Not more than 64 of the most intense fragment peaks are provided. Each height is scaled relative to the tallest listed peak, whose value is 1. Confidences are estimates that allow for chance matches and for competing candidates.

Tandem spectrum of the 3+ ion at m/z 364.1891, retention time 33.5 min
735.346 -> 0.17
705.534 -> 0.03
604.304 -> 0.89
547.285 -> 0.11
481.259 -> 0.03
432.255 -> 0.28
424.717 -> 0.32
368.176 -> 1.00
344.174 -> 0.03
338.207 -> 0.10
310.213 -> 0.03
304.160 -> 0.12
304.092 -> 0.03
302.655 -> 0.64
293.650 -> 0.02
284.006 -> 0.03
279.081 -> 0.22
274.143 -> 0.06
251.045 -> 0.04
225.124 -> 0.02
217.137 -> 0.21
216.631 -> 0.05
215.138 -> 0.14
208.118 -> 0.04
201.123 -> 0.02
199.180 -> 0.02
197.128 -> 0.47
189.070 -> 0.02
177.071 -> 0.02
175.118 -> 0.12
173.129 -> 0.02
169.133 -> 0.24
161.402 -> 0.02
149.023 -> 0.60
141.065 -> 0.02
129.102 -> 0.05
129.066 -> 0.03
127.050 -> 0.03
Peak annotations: 175.12 is y1 | 189.07 is internal MG | 208.12 is y3-NH3++ | 215.14 is a2 | 216.63 is y3++ | 225.12 is b2-H2O | 274.14 is y4++ | 293.65 is y5-H2O++ | 302.66 is y5++ | 304.16 is y2 | 338.21 is b3-H2O | 368.18 is y6++ | 424.72 is y7++ | 432.26 is y3 | 481.26 is y8++ | 547.29 is y4 | 604.30 is y5 | 735.35 is y6
Best match: ELLMGDKER
Confidence: 0.99
Mods: none
Bonds covered: 8 of 8
Observed mass: 1089.545 Da

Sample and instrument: The material is from Homo sapiens. Digest: trypsin. Fragmentation: HCD.